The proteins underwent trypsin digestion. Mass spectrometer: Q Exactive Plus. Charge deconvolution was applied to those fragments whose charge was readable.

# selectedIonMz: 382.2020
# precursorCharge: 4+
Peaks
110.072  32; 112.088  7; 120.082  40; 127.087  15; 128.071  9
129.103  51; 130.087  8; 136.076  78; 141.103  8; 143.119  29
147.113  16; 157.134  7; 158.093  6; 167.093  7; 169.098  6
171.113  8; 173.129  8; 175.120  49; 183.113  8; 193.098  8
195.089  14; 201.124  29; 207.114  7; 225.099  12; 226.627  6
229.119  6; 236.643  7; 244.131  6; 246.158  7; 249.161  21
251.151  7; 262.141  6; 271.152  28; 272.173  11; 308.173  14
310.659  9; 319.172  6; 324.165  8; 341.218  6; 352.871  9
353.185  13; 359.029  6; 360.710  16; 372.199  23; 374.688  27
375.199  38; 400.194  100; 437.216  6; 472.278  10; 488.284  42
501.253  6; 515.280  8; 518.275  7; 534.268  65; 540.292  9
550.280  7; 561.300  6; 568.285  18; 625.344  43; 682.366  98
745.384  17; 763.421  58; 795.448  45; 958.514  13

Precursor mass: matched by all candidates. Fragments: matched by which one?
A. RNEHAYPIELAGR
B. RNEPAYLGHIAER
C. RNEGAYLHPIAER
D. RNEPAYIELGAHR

Candidate B, RNEPAYLGHIAER.

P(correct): 99%
Interpreted peaks: immonium H (110.072); immonium R-NH3 (112.088); immonium Y (136.076); internal-PA-CO (141.103); internal-LG-CO (143.119); y1-NH3 (158.093); internal-GH-CO (167.093); internal-PA (169.098); internal-LG (171.113); y1 (175.120); internal-GH (195.089); internal-HI (251.151); b2 (271.152); internal-LGH (308.173); a3 (372.199); y3 (375.199); b3 (400.194); y4 (488.284); y9²⁺ (515.280); a5 (540.292); b5-H2O (550.280); b5 (568.285); y5 (625.344); y6 (682.366); y7 (795.448); y8 (958.514)